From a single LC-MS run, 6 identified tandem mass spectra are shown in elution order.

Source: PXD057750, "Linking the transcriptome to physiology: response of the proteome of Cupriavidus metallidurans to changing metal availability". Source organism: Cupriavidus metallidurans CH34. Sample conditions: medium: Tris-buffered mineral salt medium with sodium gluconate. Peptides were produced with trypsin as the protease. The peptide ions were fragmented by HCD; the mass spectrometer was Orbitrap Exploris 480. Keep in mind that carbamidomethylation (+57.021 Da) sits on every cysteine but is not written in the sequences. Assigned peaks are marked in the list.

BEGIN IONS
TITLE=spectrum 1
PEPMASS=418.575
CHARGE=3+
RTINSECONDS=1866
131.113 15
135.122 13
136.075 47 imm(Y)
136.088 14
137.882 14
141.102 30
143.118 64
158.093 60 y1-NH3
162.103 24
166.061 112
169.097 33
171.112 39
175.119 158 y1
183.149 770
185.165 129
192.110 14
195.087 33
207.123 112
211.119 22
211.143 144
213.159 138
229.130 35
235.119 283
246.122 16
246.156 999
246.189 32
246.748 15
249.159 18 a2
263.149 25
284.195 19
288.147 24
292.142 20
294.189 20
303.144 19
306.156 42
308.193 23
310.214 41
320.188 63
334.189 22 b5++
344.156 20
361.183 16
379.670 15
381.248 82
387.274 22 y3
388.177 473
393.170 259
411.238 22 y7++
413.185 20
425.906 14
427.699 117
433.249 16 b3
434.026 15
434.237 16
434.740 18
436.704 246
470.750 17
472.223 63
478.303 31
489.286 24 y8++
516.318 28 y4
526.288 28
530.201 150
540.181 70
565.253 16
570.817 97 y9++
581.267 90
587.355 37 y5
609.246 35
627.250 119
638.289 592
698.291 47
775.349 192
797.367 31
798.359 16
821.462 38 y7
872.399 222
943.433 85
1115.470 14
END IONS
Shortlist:
#1 LYRPHAEIVR: probable, 90%
Calculated monoisotopic mass: 1252.7040 Da

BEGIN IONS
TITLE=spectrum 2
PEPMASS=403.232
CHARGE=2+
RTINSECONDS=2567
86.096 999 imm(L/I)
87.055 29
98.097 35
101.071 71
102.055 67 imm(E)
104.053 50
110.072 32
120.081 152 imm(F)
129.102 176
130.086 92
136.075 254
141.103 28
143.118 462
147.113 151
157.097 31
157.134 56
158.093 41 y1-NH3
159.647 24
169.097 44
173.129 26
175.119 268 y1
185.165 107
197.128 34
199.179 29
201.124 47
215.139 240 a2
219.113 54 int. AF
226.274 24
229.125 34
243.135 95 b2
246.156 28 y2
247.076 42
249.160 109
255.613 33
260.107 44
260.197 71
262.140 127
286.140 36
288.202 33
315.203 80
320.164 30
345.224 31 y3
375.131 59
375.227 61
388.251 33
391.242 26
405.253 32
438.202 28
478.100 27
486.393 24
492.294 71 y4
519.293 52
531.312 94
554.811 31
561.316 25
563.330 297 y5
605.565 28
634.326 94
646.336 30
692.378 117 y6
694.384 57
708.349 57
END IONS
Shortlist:
#1 LEAFVAR: secure, 99%
Calculated monoisotopic mass: 804.4494 Da

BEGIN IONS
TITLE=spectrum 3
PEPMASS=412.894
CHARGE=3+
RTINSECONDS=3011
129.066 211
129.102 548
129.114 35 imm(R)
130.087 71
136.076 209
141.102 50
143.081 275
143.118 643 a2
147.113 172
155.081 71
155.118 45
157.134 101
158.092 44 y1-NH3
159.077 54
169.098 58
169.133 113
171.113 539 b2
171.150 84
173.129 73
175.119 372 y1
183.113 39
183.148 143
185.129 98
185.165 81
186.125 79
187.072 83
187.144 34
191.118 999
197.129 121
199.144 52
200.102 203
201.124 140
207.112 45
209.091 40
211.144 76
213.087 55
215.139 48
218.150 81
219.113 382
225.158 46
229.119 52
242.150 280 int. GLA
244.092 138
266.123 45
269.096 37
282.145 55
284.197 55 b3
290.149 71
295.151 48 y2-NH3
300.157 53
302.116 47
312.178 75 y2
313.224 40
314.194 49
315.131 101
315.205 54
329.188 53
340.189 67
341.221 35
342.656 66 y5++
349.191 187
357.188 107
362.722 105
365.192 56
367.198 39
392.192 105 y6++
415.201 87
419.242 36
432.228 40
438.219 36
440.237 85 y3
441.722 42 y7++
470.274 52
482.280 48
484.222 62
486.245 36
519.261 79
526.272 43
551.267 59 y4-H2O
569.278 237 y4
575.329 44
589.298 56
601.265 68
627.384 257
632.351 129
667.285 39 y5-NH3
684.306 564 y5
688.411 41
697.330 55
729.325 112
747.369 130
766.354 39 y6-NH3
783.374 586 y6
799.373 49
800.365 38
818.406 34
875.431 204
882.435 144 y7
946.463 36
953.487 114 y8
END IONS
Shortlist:
#1 LGLAVVDEQHR: secure, 99%
Calculated monoisotopic mass: 1235.6622 Da

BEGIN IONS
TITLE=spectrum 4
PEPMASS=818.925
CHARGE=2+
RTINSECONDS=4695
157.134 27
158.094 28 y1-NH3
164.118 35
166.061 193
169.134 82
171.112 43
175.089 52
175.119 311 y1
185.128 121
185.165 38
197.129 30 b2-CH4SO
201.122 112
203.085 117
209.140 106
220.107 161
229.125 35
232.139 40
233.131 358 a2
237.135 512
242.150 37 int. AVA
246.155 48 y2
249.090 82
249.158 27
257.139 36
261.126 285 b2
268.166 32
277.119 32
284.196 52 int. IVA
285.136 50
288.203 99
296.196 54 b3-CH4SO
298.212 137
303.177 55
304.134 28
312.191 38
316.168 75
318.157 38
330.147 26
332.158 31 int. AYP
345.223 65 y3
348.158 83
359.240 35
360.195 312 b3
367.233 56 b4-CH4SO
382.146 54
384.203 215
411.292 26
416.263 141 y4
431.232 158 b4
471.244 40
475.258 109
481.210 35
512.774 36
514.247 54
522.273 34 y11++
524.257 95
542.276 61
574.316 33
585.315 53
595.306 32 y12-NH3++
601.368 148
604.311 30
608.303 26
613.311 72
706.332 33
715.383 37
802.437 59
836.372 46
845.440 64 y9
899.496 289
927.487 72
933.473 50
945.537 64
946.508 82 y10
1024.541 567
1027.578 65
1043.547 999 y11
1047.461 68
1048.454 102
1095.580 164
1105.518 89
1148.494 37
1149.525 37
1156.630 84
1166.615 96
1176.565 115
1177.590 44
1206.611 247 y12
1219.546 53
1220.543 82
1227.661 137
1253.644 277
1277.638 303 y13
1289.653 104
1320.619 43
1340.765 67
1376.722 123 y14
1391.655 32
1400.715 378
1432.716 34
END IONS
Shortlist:
#1 M[Oxidation]IVAYPTGGISDAVAR: probable, 95%
Calculated monoisotopic mass: 1635.8290 Da
Probable second peptide in the scan: VHFSAAPGGPDLAELR (2+), giving 237.135: b2, 288.203: y2, 384.203: b3, 542.276: b5, 601.368: y5, 613.311: b6, 927.487: y9, 1024.541: y10, 1095.580: y11, 1166.615: y12, 1253.644: y13, 1400.715: y14

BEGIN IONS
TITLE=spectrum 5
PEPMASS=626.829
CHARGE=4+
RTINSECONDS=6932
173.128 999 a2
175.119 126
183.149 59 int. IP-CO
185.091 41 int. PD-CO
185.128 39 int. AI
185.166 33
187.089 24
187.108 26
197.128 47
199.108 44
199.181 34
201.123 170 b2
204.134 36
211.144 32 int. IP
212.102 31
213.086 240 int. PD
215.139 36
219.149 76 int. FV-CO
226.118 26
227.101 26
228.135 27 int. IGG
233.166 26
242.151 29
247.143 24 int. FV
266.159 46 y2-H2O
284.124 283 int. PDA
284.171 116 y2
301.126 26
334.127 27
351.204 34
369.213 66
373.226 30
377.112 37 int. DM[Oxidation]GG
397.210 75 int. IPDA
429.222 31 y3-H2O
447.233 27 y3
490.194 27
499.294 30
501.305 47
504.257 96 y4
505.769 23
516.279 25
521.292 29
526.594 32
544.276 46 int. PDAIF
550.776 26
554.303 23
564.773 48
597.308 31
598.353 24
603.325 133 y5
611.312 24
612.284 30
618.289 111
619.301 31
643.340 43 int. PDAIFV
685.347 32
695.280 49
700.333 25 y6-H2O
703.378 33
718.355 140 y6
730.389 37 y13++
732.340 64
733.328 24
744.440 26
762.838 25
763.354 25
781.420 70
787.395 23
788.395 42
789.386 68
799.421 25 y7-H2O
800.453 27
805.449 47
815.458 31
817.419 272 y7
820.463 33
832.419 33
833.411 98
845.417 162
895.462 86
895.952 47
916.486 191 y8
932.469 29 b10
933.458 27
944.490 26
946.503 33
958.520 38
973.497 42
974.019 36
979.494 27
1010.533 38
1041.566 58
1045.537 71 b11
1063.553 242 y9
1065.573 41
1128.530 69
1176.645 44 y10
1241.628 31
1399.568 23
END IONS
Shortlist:
#1 SIGGIKDM[Oxidation]GGIPDAIFVVDVGYHK: secure, 99%
Calculated monoisotopic mass: 2503.2781 Da

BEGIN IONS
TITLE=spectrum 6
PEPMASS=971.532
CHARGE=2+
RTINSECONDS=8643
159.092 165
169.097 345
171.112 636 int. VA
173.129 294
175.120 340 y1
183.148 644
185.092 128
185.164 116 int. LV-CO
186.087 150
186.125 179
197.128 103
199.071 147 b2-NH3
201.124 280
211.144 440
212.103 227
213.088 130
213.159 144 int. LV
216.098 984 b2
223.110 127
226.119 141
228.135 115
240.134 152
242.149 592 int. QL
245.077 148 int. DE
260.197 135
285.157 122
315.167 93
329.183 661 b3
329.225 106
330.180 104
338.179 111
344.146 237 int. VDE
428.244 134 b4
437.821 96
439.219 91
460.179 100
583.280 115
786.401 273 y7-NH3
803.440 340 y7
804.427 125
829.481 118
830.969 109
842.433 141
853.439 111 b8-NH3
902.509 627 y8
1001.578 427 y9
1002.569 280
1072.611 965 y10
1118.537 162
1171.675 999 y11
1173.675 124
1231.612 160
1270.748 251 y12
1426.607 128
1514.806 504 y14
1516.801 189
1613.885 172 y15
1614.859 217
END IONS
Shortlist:
#1 SQLVDEVVAVVNNSVITR: secure, 99%
Calculated monoisotopic mass: 1941.0531 Da